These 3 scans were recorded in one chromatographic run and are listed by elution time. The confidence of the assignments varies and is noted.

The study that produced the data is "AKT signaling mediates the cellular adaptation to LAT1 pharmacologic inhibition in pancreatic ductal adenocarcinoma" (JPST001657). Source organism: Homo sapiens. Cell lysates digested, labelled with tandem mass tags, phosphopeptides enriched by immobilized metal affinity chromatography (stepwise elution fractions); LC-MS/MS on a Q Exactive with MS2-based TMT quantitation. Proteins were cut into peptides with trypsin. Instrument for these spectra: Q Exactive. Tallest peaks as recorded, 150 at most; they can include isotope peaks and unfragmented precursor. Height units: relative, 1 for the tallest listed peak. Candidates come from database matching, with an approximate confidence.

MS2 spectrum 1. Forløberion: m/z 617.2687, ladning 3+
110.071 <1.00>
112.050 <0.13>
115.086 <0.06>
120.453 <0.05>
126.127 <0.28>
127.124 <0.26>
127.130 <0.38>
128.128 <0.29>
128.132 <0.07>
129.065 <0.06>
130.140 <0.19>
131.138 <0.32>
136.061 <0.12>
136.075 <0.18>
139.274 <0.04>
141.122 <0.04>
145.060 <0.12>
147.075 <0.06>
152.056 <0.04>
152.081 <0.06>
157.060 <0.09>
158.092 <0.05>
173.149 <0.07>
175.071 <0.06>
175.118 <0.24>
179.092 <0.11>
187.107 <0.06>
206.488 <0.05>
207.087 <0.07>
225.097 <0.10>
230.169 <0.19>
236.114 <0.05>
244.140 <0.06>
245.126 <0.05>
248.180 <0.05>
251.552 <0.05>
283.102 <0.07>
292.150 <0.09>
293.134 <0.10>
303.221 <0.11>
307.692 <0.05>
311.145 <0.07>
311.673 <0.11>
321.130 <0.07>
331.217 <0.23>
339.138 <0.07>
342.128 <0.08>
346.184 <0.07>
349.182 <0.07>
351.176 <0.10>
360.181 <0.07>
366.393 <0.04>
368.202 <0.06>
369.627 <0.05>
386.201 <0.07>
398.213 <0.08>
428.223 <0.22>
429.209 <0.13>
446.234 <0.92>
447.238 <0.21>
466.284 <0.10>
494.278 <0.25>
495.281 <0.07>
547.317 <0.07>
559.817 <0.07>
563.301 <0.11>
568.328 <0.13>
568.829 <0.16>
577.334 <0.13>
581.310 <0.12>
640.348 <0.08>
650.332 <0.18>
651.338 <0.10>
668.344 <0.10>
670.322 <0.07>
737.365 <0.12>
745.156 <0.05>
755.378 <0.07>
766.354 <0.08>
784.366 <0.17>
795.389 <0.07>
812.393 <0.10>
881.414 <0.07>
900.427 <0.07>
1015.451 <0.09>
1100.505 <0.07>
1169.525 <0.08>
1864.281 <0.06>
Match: (+229.16)-TYSSSGSS(+79.97)GGSHPSSR
Reliability: possible, 55%
Next best: (+229.16)-TYSSSGS(+79.97)SGGSHPSSR [unlikely, 35%]; (+229.16)-TYSSS(+79.97)GSSGGSHPSSR [unlikely, 5%]
Localization is not certain.
Annotated peaks for the leading candidate:
110.071	H immonium
126.127	reporter
127.124	reporter
127.130	reporter
128.128	reporter
128.132	reporter
130.140	reporter
131.138	reporter
136.075	Y immonium
145.060	internal-SG
147.075	internal-SS-CO
157.060	internal-SS-H2O
158.092	y1-NH3+
175.071	internal-SS
175.118	y1+
207.087	internal-SH-H2O
225.097	internal-SH
230.169	cleaved tag
244.140	y2-H2O+
245.126	y2-NH3+
292.150	y5++
303.221	a1+
331.217	b1+
339.138	internal-GGSH
349.182	y3+
428.223	y4-H2O+
429.209	y4-NH3+
446.234	y4+
447.238	y4+ isotope
466.284	a2+
494.278	b2+
495.281	b2+ isotope
563.301	b3-H2O+
581.310	b3+
640.348	a4+
650.332	b4-H2O+
651.338	b4-H2O+ isotope
668.344	b4+
670.322	y6+
737.365	b5-H2O+
755.378	b5+
766.354	y8-H2O+
784.366	y8+
812.393	b6+
881.414	b7-H2O+
1169.525	b11-H3PO4+

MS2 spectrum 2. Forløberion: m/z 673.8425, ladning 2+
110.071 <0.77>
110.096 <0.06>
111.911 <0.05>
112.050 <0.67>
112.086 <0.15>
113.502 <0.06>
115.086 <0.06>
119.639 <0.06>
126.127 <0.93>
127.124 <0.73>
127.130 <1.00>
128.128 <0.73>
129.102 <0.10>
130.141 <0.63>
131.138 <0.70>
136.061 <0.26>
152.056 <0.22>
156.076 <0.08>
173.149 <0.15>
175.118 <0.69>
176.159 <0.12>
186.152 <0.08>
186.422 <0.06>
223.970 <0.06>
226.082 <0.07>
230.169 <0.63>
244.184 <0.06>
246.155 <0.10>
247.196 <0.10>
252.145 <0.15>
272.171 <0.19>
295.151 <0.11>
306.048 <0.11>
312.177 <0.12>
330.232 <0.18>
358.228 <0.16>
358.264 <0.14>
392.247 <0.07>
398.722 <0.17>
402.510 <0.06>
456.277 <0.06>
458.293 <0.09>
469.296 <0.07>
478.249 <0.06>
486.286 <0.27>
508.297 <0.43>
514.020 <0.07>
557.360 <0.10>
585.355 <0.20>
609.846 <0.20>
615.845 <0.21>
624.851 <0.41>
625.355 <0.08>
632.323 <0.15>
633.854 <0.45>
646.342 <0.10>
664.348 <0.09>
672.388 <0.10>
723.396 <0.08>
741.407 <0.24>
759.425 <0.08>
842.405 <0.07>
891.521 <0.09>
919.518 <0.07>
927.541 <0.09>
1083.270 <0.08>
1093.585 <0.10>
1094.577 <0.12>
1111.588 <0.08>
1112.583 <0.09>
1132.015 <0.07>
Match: (+229.16)-QQVSS(+79.97)PVHR
Reliability: probable, 90%
Next best: (+229.16)-QQVS(+79.97)SPVHR [unlikely, 10%]
Localization is not certain.
Mass error: -0.2 ppm | Share of listed intensity explained: 62% | Bonds covered: 6 of 8
Annotated peaks for the leading candidate:
110.071	H immonium
112.086	R-NH3 immonium
126.127	reporter
127.124	reporter
127.130	reporter
128.128	reporter
130.141	reporter
131.138	reporter
175.118	y1+
230.169	cleaved tag
295.151	y2-NH3+
312.177	y2+
330.232	a1+
358.228	b1+
458.293	a2+
486.286	b2+
508.297	y4+
557.360	a3+
585.355	b3+
624.851	p-H3PO4++
625.355	p-H3PO4++ isotope
664.348	y6-H3PO4+
741.407	b5-H3PO4+

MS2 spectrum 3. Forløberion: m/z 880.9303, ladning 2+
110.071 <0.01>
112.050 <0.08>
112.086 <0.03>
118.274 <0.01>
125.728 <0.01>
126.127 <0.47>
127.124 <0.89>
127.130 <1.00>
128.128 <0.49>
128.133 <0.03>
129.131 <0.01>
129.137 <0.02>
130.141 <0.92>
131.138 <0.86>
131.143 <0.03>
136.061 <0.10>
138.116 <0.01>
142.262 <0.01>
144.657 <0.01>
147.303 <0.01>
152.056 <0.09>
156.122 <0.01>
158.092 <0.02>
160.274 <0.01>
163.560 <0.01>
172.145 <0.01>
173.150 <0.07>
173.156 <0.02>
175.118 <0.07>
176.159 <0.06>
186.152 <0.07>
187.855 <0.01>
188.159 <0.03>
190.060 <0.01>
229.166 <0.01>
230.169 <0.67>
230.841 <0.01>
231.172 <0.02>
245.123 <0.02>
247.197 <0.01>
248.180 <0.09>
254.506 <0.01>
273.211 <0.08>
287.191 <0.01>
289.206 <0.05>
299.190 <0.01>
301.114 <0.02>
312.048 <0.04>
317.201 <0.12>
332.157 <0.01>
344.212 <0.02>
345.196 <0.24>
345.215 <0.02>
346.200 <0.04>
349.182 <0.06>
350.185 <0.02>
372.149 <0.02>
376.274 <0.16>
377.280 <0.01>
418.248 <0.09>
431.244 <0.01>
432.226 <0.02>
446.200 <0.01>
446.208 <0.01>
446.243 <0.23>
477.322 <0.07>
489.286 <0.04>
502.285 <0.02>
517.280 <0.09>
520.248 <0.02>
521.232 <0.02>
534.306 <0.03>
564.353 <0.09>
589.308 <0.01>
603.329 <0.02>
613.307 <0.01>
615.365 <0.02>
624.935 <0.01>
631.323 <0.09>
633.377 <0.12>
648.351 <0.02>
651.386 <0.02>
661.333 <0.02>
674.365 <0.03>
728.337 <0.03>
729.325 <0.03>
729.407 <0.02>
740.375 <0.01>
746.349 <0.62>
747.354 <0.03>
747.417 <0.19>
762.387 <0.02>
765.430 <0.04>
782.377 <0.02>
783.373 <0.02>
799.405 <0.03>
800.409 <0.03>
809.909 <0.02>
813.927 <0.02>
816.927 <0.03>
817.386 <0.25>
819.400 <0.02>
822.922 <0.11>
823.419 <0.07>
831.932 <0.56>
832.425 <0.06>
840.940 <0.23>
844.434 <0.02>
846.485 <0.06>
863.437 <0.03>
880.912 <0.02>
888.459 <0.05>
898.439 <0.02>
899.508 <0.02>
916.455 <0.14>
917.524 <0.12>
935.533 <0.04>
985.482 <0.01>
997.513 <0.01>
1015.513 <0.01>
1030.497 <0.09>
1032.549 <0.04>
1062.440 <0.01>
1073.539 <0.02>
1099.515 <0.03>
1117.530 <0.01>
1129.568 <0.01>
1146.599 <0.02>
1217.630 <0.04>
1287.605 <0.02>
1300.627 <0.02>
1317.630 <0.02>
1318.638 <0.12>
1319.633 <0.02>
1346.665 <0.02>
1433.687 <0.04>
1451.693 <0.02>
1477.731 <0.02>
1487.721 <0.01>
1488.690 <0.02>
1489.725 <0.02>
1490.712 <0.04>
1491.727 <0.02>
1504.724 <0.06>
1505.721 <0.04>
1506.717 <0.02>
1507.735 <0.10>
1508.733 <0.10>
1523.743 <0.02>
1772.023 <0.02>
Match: (+229.16)-SEANDAVNS(+79.97)STK(+229.16)
Reliability: probable, 90%
Next best: (+229.16)-SEANDAVNSS(+79.97)TK(+229.16) [unlikely, 5%]
Localization is not certain.
Mass error: +3.7 ppm | Share of listed intensity explained: 72% | Bonds covered: 11 of 11
Annotated peaks for the leading candidate:
126.127	reporter
127.124	reporter
127.130	reporter
128.128	reporter
128.133	reporter
129.131	reporter
129.137	reporter
130.141	reporter
131.138	reporter
131.143	reporter
230.169	cleaved tag
231.172	cleaved tag isotope
289.206	a1+
301.114	internal-AND
317.201	b1+
372.149	internal-ANDA
376.274	y1+
377.280	y1+ isotope
418.248	a2+
446.243	b2+
477.322	y2+
489.286	a3+
517.280	b3+
564.353	y3+
603.329	a4+
613.307	b4-H2O+
631.323	b4+
633.377	y4-H3PO4+
728.337	b5-H2O+
729.325	b5-NH3+
746.349	b5+
747.354	b5+ isotope
747.417	y5-H3PO4+
817.386	b6+
831.932	p-H3PO4++
846.485	y6-H3PO4+
888.459	a7+
898.439	b7-H2O+
916.455	b7+
917.524	y7-H3PO4+
1030.497	b8+
1032.549	y8-H3PO4+
1099.515	b9-H3PO4+
1146.599	y9-H3PO4+
1217.630	y10-H3PO4+
1287.605	b11-H3PO4+
1346.665	y11-H3PO4+